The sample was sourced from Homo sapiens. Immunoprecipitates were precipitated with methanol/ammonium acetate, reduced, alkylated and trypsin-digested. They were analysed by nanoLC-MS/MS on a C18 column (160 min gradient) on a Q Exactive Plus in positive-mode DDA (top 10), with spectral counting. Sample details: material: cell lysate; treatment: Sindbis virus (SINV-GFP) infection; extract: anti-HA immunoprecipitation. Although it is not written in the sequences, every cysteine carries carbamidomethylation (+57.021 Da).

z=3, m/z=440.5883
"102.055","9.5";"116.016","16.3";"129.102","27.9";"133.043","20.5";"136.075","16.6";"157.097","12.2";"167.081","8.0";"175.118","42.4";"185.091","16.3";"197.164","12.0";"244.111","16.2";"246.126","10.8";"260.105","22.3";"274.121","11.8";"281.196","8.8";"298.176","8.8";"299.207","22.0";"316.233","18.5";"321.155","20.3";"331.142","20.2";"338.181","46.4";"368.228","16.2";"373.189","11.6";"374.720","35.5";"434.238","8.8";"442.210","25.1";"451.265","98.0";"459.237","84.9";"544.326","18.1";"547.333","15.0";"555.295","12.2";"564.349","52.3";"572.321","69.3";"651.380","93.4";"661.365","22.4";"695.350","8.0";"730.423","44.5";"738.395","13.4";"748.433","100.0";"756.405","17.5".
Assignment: KAVCLPSILYR
Certainty: 99%
Monoisotopic mass: 1318.7431 Da | Precursor mass error: -0.0 ppm | Share of listed intensity explained: 86% | Order not shown by the fragments: K1-V3
Annotation:
"102.055","9.5" (none);"116.016","16.3" (none);"129.102","27.9" (none);"133.043","20.5" (immonium C(cam));"136.075","16.6" (immonium Y);"157.097","12.2" (internal PS-CO);"167.081","8.0" (internal PS-H2O);"175.118","42.4" (y1+);"185.091","16.3" (internal PS);"197.164","12.0" (none);"244.111","16.2" (none);"246.126","10.8" (internal CL-CO);"260.105","22.3" (internal VC);"274.121","11.8" (internal CL);"281.196","8.8" (b3-H2O+);"298.176","8.8" (internal LPS);"299.207","22.0" (b3+);"316.233","18.5" (none);"321.155","20.3" (y2-NH3+);"331.142","20.2" (internal AVC);"338.181","46.4" (y2+);"368.228","16.2" (none);"373.189","11.6" (internal VCL);"374.720","35.5" (y6++);"434.238","8.8" (y3-NH3+);"442.210","25.1" (b4-NH3+);"451.265","98.0" (y3+);"459.237","84.9" (b4+);"544.326","18.1" (a5+);"547.333","15.0" (none);"555.295","12.2" (b5-NH3+);"564.349","52.3" (y4+);"572.321","69.3" (b5+);"651.380","93.4" (y5+);"661.365","22.4" (none);"695.350","8.0" (none);"730.423","44.5" (y6-H2O+);"738.395","13.4" (b7-H2O+);"748.433","100.0" (y6+);"756.405","17.5" (b7+).